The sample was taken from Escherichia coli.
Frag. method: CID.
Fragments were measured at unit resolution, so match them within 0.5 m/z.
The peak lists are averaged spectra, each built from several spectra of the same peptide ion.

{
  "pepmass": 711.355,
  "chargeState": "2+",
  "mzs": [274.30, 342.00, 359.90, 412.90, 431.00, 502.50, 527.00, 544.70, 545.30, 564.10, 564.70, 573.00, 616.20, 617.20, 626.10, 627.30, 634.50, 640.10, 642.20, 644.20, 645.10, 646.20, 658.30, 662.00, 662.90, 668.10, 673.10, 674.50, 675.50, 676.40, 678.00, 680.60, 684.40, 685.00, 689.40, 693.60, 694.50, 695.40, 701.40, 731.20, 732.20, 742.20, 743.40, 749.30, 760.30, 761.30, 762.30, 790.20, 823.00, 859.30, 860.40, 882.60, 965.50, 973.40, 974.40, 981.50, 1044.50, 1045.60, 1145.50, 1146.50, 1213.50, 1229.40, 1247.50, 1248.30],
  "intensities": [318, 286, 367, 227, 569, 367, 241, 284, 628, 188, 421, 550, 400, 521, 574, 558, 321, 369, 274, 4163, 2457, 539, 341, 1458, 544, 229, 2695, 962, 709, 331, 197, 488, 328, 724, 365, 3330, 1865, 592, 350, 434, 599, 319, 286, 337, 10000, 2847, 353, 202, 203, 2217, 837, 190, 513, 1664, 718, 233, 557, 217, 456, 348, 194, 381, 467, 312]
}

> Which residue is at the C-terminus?
Arginine, written R.

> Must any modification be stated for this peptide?
Negative.

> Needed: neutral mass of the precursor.
The calculation (m/z − 1.00728) × 2 returns 1420.695 Da.

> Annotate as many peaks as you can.
359.90 = b3-H2O, 431.00 = b4-H2O, 616.20 = y5, 644.20 = b6-H2O, 662.00 = b6, 662.90 = b6 isotope, 673.10 = y6, 731.20 = b7-H2O, 732.20 = b7-NH3, 742.20 = y7-H2O, 749.30 = b7, 760.30 = y7, 761.30 = y7 isotope, 859.30 = y8, 860.40 = y8 isotope, 973.40 = y9, 974.40 = y9 isotope, 1044.50 = y10, 1045.60 = y10 isotope, 1145.50 = y11, 1146.50 = y11 isotope, 1229.40 = b12-H2O, 1247.50 = b12, 1248.30 = b12 isotope

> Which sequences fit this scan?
{"EFTANVSGNDLVR": 0.99}

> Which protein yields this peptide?
Uncharacterized protein YjjI (yjjI, P37342), residues 450 to 462.

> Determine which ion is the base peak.
m/z: 760.30 | Ion: y7 | Description: the last 7 residues (SGNDLVR), charge 1+